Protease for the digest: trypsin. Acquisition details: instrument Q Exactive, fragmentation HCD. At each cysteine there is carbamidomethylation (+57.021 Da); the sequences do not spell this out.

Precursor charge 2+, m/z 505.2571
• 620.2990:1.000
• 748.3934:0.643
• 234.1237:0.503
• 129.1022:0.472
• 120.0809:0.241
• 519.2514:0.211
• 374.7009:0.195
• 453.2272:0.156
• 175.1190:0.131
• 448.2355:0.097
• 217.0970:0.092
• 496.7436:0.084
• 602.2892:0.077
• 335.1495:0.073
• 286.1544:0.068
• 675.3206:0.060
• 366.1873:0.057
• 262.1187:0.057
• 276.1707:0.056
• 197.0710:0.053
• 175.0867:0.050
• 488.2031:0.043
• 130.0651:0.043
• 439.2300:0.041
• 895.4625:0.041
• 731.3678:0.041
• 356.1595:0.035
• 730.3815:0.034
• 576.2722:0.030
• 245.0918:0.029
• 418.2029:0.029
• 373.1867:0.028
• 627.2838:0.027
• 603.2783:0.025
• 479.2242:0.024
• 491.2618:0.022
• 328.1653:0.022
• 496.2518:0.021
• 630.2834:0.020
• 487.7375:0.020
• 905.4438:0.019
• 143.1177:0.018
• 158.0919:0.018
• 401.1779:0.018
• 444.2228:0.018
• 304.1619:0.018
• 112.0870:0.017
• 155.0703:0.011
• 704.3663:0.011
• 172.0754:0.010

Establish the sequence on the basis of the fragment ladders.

With a charge of 2+, the precursor at m/z 505.2571 amounts to 1008.500 Da as a neutral molecule.

We read the y series from the C-terminus, starting from water plus a proton (19.018):
y1 175.1190: +156.1012 = R
y2 304.1619: +129.0429 = E
y3 418.2029: +114.0410 = N
y4 519.2514: +101.0485 = T
y5 620.2990: +101.0476 = T
y6 748.3934: +128.0944 = K
y7 895.4625: +147.0691 = F
Step from the last y ion to MH+: 114.04 = N

b series from the N-terminal end, starting value H+ (1.007):
b2 262.1187: +261.1114 = possibly F + N (order not shown)
b4 491.2618: +229.1431 = possibly K + T (order not shown)

Record: peptide NFKTTNER, matched; mass 1008.499 Da, calculated.

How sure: 99%
Peaks accounted for:
112.09	immonium R-17
120.08	immonium F
158.09	y1-17
175.12	y1
234.12	a2
245.09	b2-17
262.12	b2
276.17	internal FK
286.15	y2-18
304.16	y2
366.19	y6-17^2
373.19	b3-17
374.70	y6^2
401.18	y3-17
418.20	y3
439.23	y7-18^2
448.24	y7^2
491.26	b4
496.25	precursor-18^2
496.74	precursor-17^2
519.25	y4
602.29	y5-18
603.28	y5-17
620.30	y5
730.38	y6-18
731.37	y6-17
748.39	y6
895.46	y7